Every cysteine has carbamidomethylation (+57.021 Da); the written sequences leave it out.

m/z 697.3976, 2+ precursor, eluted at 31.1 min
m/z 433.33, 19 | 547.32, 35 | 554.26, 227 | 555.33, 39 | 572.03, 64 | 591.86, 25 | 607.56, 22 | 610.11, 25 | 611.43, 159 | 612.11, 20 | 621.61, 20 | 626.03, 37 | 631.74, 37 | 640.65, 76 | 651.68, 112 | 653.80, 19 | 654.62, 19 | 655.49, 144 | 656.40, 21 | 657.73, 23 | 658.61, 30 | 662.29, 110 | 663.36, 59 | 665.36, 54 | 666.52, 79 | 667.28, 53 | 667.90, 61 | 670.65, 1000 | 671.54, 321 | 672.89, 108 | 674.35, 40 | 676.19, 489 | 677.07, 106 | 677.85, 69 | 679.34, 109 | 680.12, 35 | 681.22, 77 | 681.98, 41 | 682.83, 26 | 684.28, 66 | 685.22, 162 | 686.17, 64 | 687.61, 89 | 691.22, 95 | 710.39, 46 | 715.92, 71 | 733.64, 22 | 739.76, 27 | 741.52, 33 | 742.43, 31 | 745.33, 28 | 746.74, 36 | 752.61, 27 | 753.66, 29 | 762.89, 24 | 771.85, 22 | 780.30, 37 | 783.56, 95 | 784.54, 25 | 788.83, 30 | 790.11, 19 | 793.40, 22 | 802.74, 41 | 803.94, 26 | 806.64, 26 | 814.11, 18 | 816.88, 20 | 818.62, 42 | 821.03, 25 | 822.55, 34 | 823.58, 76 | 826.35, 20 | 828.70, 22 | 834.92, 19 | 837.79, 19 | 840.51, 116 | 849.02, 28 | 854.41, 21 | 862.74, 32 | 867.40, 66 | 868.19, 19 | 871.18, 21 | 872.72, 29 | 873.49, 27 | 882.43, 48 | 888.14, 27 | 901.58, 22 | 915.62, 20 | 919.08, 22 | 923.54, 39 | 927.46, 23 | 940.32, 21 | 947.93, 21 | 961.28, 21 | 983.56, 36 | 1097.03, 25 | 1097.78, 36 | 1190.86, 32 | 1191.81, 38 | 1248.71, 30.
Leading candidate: SPILCLVGPPGVGK
Probability correct: 90%
Could also be: none
Modified residues: only the fixed ones; Calculated monoisotopic mass: 1392.7799 Da; Error: +0.5 ppm; Bonds covered: 5 of 13; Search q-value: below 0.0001; Neutral mass: 1392.781 Da; Residues the ladder does not order: S1-L4, P9-K14
Peaks accounted for: y6 = 554.26 | y7 = 611.43 | y8 = 710.39 | y9 = 823.58 | y10 = 983.56 | b7 = 783.56 | b8 = 840.51 | b8-H2O = 822.55 | y6 isotope = 555.33 | b7 isotope = 784.54

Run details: The biological source of the sample is Eubacterium limosum. Conditions of this sample: strain: ATCC 8486; material: cells; medium: defined medium with 50 mM proline betaine; treatment: growth substrate proline betaine. Digest: trypsin. Analysis was carried out on Orbitrap Fusion. Fragments were measured at unit resolution, so match them within 0.5 m/z.